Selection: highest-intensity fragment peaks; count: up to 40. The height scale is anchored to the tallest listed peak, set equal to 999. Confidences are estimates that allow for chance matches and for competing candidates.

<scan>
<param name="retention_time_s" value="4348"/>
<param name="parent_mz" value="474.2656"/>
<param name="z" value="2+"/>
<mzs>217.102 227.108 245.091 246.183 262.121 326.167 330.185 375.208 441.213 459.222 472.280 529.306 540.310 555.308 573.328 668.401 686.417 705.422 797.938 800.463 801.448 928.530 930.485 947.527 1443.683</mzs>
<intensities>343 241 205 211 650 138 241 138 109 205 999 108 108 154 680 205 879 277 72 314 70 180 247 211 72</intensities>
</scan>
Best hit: FNITPEVK
Posterior probability: 0.99
PTMs: none | Elemental formula: C44H70N10O13 | Monoisotopic mass: 946.5124 Da | Intensity explained: 67% | Neutral mass: 946.517 Da
Ion assignments:
b2-17: 245.091
y2: 246.183
b2: 262.121
b3: 375.208
b4-17: 459.222
y4: 472.280
y5: 573.328
y6-18: 668.401
y6: 686.417
y7: 800.463
prec: 947.527

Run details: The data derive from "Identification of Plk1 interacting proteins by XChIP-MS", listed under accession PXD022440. The analysed material came from Xenopus laevis. Sample details: material: chromatin immunoprecipitate from sperm nuclei replicated in egg extract; extract: formaldehyde cross-linked chromatin immunoprecipitation, in-gel tryptic digest. The proteins had been digested by trypsin. Acquired on TripleTOF 4600.